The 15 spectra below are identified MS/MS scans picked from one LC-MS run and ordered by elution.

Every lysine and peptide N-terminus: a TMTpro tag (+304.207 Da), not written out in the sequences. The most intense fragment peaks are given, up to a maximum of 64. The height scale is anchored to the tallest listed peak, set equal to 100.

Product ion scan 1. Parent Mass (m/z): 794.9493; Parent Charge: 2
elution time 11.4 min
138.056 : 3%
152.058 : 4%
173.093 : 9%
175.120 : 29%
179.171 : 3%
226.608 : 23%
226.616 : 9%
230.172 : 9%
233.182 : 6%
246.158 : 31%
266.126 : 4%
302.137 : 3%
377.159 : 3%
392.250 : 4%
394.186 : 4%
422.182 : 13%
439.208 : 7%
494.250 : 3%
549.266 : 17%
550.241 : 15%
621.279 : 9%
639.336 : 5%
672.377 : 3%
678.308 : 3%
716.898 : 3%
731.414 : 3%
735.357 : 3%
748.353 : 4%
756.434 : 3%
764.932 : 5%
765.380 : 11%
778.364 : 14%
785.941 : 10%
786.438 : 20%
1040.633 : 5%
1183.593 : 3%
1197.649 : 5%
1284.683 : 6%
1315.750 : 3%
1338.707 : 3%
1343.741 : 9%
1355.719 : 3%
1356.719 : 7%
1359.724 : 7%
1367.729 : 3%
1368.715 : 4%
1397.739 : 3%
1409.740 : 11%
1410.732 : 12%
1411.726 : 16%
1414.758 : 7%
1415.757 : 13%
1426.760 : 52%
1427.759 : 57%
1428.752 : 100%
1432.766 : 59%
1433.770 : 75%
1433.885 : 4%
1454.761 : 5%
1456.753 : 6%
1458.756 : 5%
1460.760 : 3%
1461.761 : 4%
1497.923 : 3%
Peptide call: SSKESSEAR 98%
Backbone bonds with an ion: 5 of 8 | Observed mass: 1587.884 Da | Order not shown by the fragments: S2-K3, S5-E7
Peak annotations:
y1 175.120
y2 246.158
b1 392.250
y5 549.266
b7++ 672.377
y6 678.308
precursor-H2O++ 785.941
precursor-NH3++ 786.438
b4 1040.633
y8 1197.649
a7 1315.750
b7 1343.741
b8-NH3 1397.739

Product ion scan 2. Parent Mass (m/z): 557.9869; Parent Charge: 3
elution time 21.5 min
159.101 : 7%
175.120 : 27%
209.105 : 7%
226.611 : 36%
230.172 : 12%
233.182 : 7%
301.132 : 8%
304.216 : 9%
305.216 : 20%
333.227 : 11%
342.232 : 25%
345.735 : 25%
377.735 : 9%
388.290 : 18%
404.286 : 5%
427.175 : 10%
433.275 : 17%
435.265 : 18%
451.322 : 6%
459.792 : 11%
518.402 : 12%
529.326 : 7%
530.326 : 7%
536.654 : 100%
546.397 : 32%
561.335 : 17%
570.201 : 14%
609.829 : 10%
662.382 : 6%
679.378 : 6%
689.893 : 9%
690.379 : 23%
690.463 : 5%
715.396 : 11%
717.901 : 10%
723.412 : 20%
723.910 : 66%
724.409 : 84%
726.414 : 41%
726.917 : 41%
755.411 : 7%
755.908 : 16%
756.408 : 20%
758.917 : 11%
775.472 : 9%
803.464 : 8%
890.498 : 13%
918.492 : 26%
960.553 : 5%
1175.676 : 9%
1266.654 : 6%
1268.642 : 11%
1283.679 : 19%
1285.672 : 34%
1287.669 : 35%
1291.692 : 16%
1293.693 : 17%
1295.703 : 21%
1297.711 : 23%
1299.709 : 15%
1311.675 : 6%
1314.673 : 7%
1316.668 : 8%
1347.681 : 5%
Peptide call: QQEIDM(+15.99)KR 90%
Backbone bonds with an ion: 7 of 7 | Observed mass: 1670.939 Da | Order not shown by the fragments: none
Peak annotations:
y1 175.120
y2++ 304.216
tag ion 305.216
y3-CH4SO++ 345.735
y3++ 377.735
b1 433.275
precursor-CH4SO+++ 536.654
b2 561.335
a3 662.382
b3 690.379
y3-CH4SO 690.463
a4 775.472
b4 803.464
a5 890.498
b5 918.492
y7-CH4SO 1175.676

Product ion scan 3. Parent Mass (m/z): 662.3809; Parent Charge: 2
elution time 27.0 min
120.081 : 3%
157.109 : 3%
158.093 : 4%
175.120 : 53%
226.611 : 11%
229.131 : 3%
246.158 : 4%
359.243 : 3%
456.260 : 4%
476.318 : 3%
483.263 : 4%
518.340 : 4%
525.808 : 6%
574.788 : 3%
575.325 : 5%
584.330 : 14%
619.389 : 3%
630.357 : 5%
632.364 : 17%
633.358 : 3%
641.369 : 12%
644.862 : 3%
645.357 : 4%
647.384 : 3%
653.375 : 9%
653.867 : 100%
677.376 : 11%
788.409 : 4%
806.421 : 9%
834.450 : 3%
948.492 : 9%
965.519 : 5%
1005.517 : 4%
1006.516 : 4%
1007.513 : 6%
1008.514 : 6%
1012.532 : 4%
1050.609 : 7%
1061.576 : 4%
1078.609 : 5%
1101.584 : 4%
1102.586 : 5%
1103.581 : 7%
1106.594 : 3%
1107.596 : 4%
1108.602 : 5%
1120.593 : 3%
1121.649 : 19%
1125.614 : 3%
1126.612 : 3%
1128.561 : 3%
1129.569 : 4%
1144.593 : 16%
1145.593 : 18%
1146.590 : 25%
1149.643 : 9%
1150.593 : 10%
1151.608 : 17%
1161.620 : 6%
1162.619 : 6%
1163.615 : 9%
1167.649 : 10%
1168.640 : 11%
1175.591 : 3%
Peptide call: GREFGNLAR 99%
Backbone bonds with an ion: 5 of 8 | Observed mass: 1322.747 Da | Order not shown by the fragments: G1-R2, F4-N6
Peak annotations:
imm F 120.081
y1-H2O 157.109
y1-NH3 158.093
y1 175.120
y2-NH3 229.131
y2 246.158
y3 359.243
y4-NH3 456.260
b6++ 483.263
b2 518.340
b8++ 575.325
a3 619.389
b3-NH3 630.357
b3 647.384
precursor-H2O++ 653.375
precursor-NH3++ 653.867
y6 677.376
y7-H2O 788.409
y7 806.421
b5-NH3 834.450
b6-NH3 948.492
b6 965.519
a7 1050.609
b7-NH3 1061.576
b7 1078.609
a8 1121.649
b8 1149.643

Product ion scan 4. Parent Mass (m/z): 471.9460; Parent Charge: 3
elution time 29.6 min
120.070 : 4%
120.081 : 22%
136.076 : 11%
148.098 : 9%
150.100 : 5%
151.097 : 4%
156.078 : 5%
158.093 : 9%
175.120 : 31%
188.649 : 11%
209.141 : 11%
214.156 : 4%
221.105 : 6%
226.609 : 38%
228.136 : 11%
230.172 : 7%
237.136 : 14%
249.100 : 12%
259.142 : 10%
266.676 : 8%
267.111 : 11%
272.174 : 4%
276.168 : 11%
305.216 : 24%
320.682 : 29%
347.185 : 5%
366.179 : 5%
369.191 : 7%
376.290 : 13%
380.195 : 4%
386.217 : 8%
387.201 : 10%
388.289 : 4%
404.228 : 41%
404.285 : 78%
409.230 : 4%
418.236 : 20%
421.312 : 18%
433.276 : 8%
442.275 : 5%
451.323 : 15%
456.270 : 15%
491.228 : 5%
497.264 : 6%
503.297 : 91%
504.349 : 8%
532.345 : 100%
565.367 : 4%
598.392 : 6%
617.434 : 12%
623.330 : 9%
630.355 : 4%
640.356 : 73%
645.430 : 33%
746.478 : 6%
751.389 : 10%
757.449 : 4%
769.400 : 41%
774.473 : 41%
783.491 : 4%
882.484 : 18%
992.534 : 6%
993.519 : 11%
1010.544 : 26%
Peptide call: VQLEHVQTR 99%
Backbone bonds with an ion: 8 of 8 | Observed mass: 1412.816 Da | Order not shown by the fragments: none
Peak annotations:
y1-NH3 158.093
y1 175.120
HV-CO internal 209.141
VQ internal 228.136
HV internal 237.136
EH-H2O internal 249.100
y2-NH3 259.142
EH internal 267.111
y2 276.168
tag ion 305.216
y5++ 320.682
EHV internal 366.179
a1 376.290
LEH internal 380.195
y3-H2O 386.217
y3-NH3 387.201
y3 404.228
b1 404.285
b5++ 456.270
y8-NH3++ 497.264
y4 503.297
a2 504.349
b2 532.345
a3 617.434
y5-NH3 623.330
y5 640.356
b3 645.430
a4 746.478
y6-H2O 751.389
b4-NH3 757.449
y6 769.400
b4 774.473
y7 882.484
y8-H2O 992.534
y8-NH3 993.519
y8 1010.544

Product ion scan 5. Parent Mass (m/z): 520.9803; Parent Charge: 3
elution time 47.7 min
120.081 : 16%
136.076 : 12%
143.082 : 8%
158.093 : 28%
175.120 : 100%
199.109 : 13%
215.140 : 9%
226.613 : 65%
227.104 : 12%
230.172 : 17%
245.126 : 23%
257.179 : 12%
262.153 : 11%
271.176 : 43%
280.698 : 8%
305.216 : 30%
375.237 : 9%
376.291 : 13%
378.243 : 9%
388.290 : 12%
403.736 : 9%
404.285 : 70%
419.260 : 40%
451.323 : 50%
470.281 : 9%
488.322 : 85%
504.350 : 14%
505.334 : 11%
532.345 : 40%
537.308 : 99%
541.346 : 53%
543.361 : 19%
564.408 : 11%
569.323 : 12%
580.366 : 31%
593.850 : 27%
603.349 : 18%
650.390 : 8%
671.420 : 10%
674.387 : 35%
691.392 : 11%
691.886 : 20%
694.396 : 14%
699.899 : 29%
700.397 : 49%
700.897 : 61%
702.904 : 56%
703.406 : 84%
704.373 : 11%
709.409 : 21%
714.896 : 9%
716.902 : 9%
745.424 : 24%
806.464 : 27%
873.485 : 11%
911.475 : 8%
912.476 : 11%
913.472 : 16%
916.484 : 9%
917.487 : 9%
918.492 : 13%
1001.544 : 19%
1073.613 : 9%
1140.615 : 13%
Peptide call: VRQQAADLISR 99%
Backbone bonds with an ion: 10 of 10 | Observed mass: 1559.919 Da | Order not shown by the fragments: none
Peak annotations:
y1-NH3 158.093
y1 175.120
y2-NH3 245.126
y2 262.153
b2++ 280.698
tag ion 305.216
y3 375.237
a1 376.291
b1 404.285
y4 488.322
b7++ 537.308
b2-NH3 543.361
b8++ 593.850
y5 603.349
b9++ 650.390
b3-NH3 671.420
y6 674.387
y7 745.424
y8 873.485
y9 1001.544
b7 1073.613
y10-NH3 1140.615

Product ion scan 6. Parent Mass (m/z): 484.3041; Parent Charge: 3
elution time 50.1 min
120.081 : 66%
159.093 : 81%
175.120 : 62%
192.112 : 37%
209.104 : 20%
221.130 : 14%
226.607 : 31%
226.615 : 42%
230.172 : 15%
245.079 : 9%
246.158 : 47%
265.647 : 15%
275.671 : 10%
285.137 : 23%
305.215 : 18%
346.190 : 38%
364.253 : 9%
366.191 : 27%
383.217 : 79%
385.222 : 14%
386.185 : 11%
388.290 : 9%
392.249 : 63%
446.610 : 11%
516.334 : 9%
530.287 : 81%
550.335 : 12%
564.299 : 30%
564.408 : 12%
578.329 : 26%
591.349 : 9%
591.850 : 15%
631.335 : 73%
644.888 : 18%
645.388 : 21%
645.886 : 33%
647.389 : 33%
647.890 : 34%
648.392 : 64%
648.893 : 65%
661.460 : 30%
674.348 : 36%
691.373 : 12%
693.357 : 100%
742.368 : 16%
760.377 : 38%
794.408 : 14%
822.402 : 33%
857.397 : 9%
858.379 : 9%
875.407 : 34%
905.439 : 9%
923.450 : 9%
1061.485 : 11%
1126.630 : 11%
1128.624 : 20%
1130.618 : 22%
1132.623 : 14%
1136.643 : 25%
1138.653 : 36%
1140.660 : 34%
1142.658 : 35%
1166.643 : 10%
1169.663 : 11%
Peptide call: DRDVPKL 90%
Backbone bonds with an ion: 4 of 6 | Observed mass: 1449.890 Da | Order not shown by the fragments: R2-D3, K6-L7
Peak annotations:
tag ion 305.215
b3++ 346.190
a1 392.249
y6++ 516.334
y2 564.408
y3 661.460
b3-NH3 674.348
b3 691.373

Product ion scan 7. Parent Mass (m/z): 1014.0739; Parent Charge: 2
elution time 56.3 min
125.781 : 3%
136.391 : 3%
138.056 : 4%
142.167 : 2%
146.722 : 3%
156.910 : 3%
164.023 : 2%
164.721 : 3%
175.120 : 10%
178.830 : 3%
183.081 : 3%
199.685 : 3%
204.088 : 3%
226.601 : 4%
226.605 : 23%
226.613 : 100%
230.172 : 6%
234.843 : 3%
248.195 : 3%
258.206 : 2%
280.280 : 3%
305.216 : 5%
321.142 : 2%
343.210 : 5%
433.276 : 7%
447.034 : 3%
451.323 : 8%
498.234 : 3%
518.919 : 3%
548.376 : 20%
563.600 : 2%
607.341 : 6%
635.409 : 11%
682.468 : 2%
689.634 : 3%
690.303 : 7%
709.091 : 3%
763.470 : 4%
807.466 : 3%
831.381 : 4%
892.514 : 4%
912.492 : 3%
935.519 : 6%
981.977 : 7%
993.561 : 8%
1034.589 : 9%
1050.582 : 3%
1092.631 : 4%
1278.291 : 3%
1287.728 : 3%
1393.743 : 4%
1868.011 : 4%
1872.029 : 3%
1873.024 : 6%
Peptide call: QSSVTQVTEQSPK 99%
Backbone bonds with an ion: 10 of 12 | Observed mass: 2026.133 Da | Order not shown by the fragments: V4-T5
Peak annotations:
tag ion 305.216
b1 433.276
y1 451.323
y2 548.376
b3 607.341
y3 635.409
y4 763.470
b5 807.466
y5 892.514
b6 935.519
y6 993.561
b7 1034.589
y7 1092.631

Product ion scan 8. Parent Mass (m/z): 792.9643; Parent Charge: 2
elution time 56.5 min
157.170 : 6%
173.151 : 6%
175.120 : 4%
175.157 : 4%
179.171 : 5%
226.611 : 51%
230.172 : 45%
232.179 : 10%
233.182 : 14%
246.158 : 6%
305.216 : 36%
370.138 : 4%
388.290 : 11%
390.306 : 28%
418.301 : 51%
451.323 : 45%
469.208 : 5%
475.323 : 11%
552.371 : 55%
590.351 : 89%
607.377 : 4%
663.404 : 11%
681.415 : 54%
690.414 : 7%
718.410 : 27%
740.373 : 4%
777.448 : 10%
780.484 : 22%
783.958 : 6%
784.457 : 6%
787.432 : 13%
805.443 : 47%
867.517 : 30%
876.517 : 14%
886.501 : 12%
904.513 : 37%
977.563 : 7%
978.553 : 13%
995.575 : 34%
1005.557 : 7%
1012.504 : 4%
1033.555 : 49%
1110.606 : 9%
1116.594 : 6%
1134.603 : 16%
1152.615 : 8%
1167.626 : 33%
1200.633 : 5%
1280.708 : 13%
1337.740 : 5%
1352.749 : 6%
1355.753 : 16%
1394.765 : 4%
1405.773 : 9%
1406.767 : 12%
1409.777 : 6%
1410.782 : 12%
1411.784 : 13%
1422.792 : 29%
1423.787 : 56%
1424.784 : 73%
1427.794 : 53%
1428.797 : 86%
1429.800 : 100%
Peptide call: LGDQSVETK 99%
Backbone bonds with an ion: 8 of 8 | Observed mass: 1583.914 Da | Order not shown by the fragments: none
Peak annotations:
tag ion 305.216
a1 390.306
b1 418.301
y1 451.323
b2 475.323
y2 552.371
b3 590.351
y3-H2O 663.404
y3 681.415
a4 690.414
b4 718.410
a5 777.448
y4 780.484
precursor-H2O++ 783.958
precursor-NH3++ 784.457
b5-H2O 787.432
b5 805.443
y5 867.517
a6 876.517
b6-H2O 886.501
b6 904.513
y6-H2O 977.563
y6-NH3 978.553
y6 995.575
a7 1005.557
b7 1033.555
y7 1110.606
b8-H2O 1116.594
b8 1134.603
y8 1167.626

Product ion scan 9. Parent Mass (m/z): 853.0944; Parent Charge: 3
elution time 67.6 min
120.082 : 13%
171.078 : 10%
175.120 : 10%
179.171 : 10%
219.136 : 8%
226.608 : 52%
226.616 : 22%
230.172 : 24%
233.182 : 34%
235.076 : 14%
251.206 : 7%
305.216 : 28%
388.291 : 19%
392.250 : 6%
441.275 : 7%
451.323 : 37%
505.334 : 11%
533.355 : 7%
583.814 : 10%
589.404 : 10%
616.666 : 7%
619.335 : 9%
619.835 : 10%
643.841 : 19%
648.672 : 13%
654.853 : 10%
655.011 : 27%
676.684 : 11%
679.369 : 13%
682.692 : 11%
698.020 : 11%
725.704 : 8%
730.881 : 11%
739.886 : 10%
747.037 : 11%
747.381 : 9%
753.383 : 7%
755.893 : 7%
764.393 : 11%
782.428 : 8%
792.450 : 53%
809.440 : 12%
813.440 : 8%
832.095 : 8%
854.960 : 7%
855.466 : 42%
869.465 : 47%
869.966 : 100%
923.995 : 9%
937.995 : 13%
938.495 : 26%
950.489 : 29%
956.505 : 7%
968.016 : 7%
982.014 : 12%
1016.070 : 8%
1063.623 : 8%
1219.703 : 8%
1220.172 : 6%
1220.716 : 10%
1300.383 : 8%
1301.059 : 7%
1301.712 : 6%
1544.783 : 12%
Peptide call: SATSSAFSSRPGSPLHSM(+15.99)ETSL 90%
Backbone bonds with an ion: 8 of 21 | Observed mass: 2556.261 Da | Order not shown by the fragments: A2-A6, S8-R10, P11-S13, P14-L15, S17-T20, S21-L22
Peak annotations:
imm F 120.082
y2 219.136
tag ion 305.216
b1 392.250
b10++ 643.841
b13++ 764.393
b6 809.440
b15++ 869.465
b16++ 937.995
b7-H2O 938.495
b7 956.505

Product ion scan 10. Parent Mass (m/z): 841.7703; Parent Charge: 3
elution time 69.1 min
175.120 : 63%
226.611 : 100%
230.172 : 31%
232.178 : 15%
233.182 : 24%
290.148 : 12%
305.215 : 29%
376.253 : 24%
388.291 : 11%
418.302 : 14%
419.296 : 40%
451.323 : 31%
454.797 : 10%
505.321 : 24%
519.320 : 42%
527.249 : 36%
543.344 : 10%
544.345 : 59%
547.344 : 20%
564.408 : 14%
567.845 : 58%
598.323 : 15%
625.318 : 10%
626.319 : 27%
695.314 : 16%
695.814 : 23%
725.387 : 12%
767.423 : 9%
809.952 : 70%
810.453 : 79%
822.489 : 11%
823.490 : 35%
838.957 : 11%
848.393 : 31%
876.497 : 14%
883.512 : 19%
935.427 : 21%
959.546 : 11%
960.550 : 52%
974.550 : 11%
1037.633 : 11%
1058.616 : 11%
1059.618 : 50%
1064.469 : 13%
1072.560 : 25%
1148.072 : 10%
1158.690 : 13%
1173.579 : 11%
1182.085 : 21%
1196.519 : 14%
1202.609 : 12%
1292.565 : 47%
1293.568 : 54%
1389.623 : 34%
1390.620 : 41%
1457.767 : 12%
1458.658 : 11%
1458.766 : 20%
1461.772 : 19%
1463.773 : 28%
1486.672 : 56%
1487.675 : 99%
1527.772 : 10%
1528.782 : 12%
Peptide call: GKNEPPPMESPFQGEDR 99%
Backbone bonds with an ion: 9 of 16 | Observed mass: 2522.289 Da | Order not shown by the fragments: G1-N3, P7-M8, P11-E15
Peak annotations:
y1 175.120
y2 290.148
tag ion 305.215
b3++ 454.797
b4++ 519.320
b5++ 567.845
y12++ 695.314
y12++ isotope 695.814
y7 848.393
y8 935.427
b4 1037.633
y9 1064.469
y11 1292.565
y11 isotope 1293.568
y12 1389.623
y12 isotope 1390.620
y13 1486.672
y13 isotope 1487.675

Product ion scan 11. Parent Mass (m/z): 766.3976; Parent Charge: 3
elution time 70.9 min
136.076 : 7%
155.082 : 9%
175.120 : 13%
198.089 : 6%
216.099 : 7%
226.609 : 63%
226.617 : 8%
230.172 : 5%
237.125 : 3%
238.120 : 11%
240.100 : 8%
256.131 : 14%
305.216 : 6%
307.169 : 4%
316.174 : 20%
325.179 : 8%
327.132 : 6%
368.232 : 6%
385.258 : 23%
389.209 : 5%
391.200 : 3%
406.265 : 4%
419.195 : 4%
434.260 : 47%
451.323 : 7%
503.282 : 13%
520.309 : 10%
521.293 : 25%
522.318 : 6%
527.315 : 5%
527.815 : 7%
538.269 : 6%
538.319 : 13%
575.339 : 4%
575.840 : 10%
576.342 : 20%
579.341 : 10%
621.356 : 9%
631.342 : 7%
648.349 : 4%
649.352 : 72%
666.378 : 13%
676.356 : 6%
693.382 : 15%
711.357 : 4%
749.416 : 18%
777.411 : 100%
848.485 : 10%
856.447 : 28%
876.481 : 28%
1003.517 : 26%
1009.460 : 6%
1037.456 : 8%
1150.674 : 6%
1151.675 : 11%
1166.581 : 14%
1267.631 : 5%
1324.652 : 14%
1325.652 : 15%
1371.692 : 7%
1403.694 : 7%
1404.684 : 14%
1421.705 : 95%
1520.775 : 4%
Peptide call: ESQQVPGTYFYNGHPIR 99%
Backbone bonds with an ion: 15 of 16 | Observed mass: 2296.171 Da | Order not shown by the fragments: P15-I16
Peak annotations:
imm Y 136.076
PG internal 155.082
y1 175.120
SQ-H2O internal 198.089
SQ internal 216.099
PGT-H2O internal 238.120
PGT internal 256.131
tag ion 305.216
y3-NH3 368.232
y3 385.258
a1 406.265
PGTY internal 419.195
b1 434.260
b2-H2O 503.282
b2 521.293
y4 522.318
y5 579.341
a3 621.356
b3-H2O 631.342
b3 649.352
y6-NH3 676.356
y6 693.382
y12++ 711.357
a4 749.416
b4 777.411
a5 848.485
y7 856.447
b5 876.481
y8 1003.517
y9 1166.581
y10 1267.631
y11 1324.652
y11 isotope 1325.652
y12-H2O 1403.694
y12-NH3 1404.684
y12 1421.705
y13 1520.775

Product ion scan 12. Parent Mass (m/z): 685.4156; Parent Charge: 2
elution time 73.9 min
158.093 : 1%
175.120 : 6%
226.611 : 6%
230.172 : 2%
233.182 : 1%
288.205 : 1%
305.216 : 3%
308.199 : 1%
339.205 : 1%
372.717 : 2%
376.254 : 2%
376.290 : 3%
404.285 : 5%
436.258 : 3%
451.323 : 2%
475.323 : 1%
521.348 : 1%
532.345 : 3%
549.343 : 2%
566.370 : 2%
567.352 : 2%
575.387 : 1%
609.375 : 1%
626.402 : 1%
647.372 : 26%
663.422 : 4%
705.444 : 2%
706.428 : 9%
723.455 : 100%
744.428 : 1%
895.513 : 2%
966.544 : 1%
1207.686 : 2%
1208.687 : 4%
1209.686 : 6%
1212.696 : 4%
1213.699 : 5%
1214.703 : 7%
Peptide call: VQDPPLQLR 99%
Backbone bonds with an ion: 6 of 8 | Observed mass: 1368.817 Da | Order not shown by the fragments: P5-Q7
Peak annotations:
y1-NH3 158.093
y1 175.120
y2 288.205
tag ion 305.216
PPL internal 308.199
PLQ internal 339.205
a1 376.290
b1 404.285
PPLQ internal 436.258
b2 532.345
PPLQL internal 549.343
y5-NH3 609.375
y5 626.402
b3 647.372
y6-NH3 706.428
y6 723.455
b4 744.428
y8 966.544

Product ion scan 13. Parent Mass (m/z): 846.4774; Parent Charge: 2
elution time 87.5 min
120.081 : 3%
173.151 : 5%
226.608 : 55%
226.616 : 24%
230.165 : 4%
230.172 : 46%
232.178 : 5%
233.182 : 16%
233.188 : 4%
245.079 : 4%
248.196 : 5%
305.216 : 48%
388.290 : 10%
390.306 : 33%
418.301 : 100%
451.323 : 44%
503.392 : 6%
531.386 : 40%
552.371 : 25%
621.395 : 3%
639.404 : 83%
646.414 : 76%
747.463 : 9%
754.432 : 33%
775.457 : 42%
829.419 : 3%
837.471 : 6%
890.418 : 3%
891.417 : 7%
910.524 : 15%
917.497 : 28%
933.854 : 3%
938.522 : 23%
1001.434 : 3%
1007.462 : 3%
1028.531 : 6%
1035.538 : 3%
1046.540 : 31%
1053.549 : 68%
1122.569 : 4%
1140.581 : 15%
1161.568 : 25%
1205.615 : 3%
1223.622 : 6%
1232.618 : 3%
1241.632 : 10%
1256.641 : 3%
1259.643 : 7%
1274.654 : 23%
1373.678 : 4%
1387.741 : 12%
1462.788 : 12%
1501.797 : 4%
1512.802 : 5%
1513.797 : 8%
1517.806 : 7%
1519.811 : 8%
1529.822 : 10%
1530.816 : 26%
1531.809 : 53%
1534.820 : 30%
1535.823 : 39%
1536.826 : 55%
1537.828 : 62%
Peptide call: LIDEYDSTK 99%
Backbone bonds with an ion: 8 of 8 | Observed mass: 1690.940 Da | Order not shown by the fragments: none
Peak annotations:
DE internal 245.079
tag ion 305.216
a1 390.306
b1 418.301
y1 451.323
a2 503.392
b2 531.386
y2 552.371
y3-H2O 621.395
y3 639.404
b3 646.414
a4 747.463
y4 754.432
b4 775.457
precursor-H2O++ 837.471
a5 910.524
y5 917.497
b5 938.522
y6-H2O 1028.531
b6-H2O 1035.538
y6 1046.540
b6 1053.549
b7-H2O 1122.569
b7 1140.581
y7 1161.568
b8-H2O 1223.622
b8 1241.632
y8-H2O 1256.641
y8 1274.654

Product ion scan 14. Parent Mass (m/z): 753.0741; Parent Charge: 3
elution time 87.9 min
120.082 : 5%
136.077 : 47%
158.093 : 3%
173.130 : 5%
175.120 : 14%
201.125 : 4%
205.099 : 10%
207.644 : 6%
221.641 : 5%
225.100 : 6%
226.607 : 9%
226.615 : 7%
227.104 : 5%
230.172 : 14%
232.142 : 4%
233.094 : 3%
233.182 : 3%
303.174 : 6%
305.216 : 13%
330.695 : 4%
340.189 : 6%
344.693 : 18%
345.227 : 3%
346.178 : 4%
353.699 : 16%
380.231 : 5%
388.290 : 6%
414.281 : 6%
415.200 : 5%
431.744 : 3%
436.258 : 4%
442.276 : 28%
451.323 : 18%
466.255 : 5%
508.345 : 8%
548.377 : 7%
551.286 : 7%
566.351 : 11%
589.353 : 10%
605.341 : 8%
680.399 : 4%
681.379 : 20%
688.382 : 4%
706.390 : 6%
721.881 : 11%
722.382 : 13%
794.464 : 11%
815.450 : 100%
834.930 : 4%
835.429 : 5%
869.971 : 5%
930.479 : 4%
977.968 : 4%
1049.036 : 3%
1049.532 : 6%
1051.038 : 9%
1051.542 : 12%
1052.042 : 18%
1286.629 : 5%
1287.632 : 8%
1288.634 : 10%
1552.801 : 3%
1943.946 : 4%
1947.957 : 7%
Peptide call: MDTNKEDPELMLGR 99%
Backbone bonds with an ion: 8 of 13 | Observed mass: 2256.200 Da | Order not shown by the fragments: T3-E6, P8-E9, L10-M11
Peak annotations:
y1-NH3 158.093
y1 175.120
y2 232.142
tag ion 305.216
PEL internal 340.189
y3 345.227
b1 436.258
b2 551.286
y5 589.353
b7++ 721.881
b7++ isotope 722.382
y7 815.450
b9++ 834.930
b9++ isotope 835.429
y8 930.479

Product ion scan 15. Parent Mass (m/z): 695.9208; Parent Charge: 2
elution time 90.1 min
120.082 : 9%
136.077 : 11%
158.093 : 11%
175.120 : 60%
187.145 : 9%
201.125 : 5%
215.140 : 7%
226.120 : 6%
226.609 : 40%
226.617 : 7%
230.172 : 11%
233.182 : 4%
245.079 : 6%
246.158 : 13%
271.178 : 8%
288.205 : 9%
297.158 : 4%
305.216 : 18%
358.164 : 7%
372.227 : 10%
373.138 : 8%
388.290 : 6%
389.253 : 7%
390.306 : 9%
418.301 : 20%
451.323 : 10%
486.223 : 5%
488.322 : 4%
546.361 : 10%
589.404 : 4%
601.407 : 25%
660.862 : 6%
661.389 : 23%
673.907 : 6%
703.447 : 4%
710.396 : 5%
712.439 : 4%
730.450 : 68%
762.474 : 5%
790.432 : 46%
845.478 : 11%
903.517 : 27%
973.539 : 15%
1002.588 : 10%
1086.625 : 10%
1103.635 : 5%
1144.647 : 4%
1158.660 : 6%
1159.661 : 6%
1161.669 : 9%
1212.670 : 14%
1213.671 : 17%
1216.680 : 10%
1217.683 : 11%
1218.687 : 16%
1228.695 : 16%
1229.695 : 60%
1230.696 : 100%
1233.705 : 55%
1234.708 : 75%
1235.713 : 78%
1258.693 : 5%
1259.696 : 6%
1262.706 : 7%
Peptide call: LQDELVTLR 99%
Backbone bonds with an ion: 8 of 8 | Observed mass: 1389.827 Da | Order not shown by the fragments: none
Peak annotations:
y1-NH3 158.093
y1 175.120
y2-NH3 271.178
y2 288.205
tag ion 305.216
DEL internal 358.164
y3-NH3 372.227
QDE internal 373.138
y3 389.253
a1 390.306
b1 418.301
QDEL internal 486.223
y4 488.322
b2 546.361
y5 601.407
b3 661.389
y6-H2O 712.439
y6 730.450
b4 790.432
y7 845.478
b5 903.517
y8 973.539
b6 1002.588
b7 1103.635

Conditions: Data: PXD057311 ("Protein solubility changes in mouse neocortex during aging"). Biological source: Mus musculus. The study examines how protein solubility changes in mouse neocortex during aging, profiling the insoluble proteome (insolubilome) as a readout of proteostasis. Neocortex tissue fractions from mice of different ages were labelled with 18-plex TMT, pooled and fractionated, so every run contains all conditions. Neocortex tissue fractions run on short gels, in-gel trypsin digestion, TMT 18-plex labelling, pooling, basic pH reverse phase fractionation, nano C18 LC-MS/MS (90 min gradient) in data-dependent HCD mode on an Orbitrap. The sample: run type: fraction series; material: neocortex; fraction: basic pH fraction 64. Protease used: trypsin. Instrument: Orbitrap Exploris 480; fragmentation: HCD.